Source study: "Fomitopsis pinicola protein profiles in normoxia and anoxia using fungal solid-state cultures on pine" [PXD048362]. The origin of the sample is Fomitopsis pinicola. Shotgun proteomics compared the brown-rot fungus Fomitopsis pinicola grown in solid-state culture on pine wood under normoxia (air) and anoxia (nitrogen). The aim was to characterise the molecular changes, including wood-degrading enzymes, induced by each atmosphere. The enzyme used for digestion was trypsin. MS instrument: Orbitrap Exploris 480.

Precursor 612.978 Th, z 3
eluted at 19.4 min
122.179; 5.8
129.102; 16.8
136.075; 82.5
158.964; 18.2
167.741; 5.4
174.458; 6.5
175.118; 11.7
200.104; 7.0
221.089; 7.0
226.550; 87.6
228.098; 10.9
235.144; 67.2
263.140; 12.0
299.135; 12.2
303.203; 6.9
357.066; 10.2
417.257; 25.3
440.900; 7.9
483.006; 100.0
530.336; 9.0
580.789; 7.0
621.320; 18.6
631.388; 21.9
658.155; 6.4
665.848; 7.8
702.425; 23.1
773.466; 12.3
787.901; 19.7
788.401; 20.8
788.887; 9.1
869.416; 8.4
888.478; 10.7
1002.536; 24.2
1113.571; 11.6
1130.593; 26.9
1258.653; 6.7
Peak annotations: 136.08 Imm-Y, 235.14 a2, 1130.59 y11, 417.26 y4, 1002.54 y10, 702.43 y7, 631.39 y6, 788.40 y16++ M+1, 787.90 y16++, 621.32 y12-NH3++, 773.47 y8, 263.14 b2, 175.12 y1, 1113.57 y11-NH3, 888.48 y9, 530.34 y5, 869.42 y17++, 200.10 int AQ, 1258.65 y12
Ranking:
* VYGSTAQQNDAATIGGKR (very high, 99%)
Monoisotopic mass: 1835.9126 Da | Explained intensity: 56% | Observed mass: 1835.912 Da | Stretches of unproven order: G3-A6, G15-K17